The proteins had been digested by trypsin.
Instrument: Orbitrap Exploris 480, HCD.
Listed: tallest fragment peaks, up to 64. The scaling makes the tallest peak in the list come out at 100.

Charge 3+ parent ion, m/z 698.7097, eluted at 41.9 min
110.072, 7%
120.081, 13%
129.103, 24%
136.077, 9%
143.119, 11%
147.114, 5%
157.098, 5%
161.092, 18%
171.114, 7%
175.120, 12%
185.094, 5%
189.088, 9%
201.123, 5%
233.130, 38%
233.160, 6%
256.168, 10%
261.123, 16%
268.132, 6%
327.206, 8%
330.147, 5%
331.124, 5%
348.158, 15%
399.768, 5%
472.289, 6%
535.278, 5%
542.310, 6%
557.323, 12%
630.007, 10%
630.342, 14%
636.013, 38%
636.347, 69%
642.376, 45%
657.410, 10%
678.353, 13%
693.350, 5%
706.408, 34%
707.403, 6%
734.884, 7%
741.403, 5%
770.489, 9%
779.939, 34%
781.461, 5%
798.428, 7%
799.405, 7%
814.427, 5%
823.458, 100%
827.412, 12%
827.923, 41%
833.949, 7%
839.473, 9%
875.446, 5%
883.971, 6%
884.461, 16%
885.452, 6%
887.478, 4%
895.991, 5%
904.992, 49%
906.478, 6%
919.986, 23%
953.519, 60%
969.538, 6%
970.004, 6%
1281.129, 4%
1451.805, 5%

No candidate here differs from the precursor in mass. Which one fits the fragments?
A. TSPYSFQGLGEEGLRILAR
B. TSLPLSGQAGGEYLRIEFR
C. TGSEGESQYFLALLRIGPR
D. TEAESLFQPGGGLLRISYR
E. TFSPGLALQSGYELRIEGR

Choice A, TSPYSFQGLGEEGLRILAR. Ion matches (b and y): 10 for A, 3 for B, 1 for C, 1 for D and 1 for E.

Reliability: almost certain, 99%
Assignments: Imm-F (120.08) | Imm-Y (136.08) | int GL-CO (143.12) | a2 (161.09) | int GL (171.11) | y1 (175.12) | int SP (185.09) | b2 (189.09) | int PY-CO (233.13) | int PY (261.12) | b3-H2O (268.13) | int SPY-H2O (330.15) | int SPY (348.16) | y7++ (399.77) | y10++ (557.32) | y17+++ (636.01) | y17+++ M+1 (636.35) | y12++ (642.38) | y13++ (706.41) | y14++ (779.94) | y15++ (823.46) | y16-H2O++ (895.99) | y16++ (904.99) | y17++ (953.52)
Probable second peptide in the scan: GVVAIGEIGLDYYRDLSPR [z=3] - b2 (157.10) | b3 (256.17) | b4 (327.21) | y4 (472.29) | y7 (906.48)